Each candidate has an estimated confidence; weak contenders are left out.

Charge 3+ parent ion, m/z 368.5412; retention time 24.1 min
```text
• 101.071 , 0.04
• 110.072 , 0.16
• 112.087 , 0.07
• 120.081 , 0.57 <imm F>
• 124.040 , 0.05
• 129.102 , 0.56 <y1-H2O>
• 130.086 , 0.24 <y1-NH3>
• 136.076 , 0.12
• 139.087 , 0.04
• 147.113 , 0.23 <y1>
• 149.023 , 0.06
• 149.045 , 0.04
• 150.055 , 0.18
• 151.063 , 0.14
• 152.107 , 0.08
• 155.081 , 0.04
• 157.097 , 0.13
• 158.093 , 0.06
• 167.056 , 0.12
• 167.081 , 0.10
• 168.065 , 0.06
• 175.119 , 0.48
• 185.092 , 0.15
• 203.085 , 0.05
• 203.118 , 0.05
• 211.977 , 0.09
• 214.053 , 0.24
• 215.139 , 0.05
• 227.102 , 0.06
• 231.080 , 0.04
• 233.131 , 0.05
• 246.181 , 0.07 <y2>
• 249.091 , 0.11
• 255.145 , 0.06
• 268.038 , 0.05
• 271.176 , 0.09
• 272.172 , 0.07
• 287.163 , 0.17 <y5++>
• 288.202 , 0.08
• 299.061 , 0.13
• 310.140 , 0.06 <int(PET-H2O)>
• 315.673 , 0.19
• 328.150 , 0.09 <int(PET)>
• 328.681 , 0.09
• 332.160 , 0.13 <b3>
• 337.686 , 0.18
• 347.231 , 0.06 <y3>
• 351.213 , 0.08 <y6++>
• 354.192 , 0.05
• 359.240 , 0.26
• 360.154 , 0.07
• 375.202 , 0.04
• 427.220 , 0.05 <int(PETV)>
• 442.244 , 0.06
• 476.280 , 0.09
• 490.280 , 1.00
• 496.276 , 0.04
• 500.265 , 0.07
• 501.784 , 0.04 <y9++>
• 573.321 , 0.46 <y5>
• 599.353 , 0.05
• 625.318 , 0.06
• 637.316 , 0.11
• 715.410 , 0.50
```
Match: TFT(-h2o)AKPETVK
Certainty: 70%
Alternatives: T(-h2o)FTAKPETVK (15%); other (15%)
Too few site-determining ions to place the modification firmly.
Measured neutral mass: 1102.602 Da

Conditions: Proteolysis was carried out with trypsin. The mass spectrometer used was Q Exactive HF, with HCD as the fragmentation method.